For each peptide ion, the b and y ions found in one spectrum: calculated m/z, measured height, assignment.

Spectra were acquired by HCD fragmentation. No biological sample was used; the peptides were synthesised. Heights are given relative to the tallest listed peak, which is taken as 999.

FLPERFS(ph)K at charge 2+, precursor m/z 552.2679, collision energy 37
147.113 579 y1
261.160 729 b2
790.425 60 b6
843.376 999 y6

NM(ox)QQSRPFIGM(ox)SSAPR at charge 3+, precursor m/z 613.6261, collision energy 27
175.119 20 y1
262.086 370 b2
272.172 40 y2
332.658 50 y6^2
343.209 30 y3
361.169 50 y7^2
381.172 70 b6^2
390.144 60 b3
417.711 50 y8^2
429.698 10 b7^2
430.241 100 y4
503.232 100 b8^2
517.273 200 y5
518.203 40 b4
539.771 100 y10^2
559.774 60 b9^2
588.285 30 b10^2
617.822 140 y11^2
661.338 460 y12^2
664.308 60 y6
705.319 10 b12^2
721.330 310 y7
725.367 609 y13^2
761.336 60 b6
789.396 999 y14^2
834.414 60 y8
862.914 20 y15^2
981.482 10 y9
1005.457 20 b8
1078.535 50 y10
1118.541 20 b9

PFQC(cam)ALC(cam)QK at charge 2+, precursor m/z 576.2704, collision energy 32
147.113 150 y1
245.128 719 b2
275.171 170 y2
373.187 450 b3
435.202 729 y3
454.210 50 y7^2
527.744 80 y8^2
533.218 120 b4
548.286 380 y4
604.255 200 b5
619.323 400 y5
717.339 160 b6
779.354 999 y6
877.370 40 b7
907.412 789 y7
1054.481 759 y8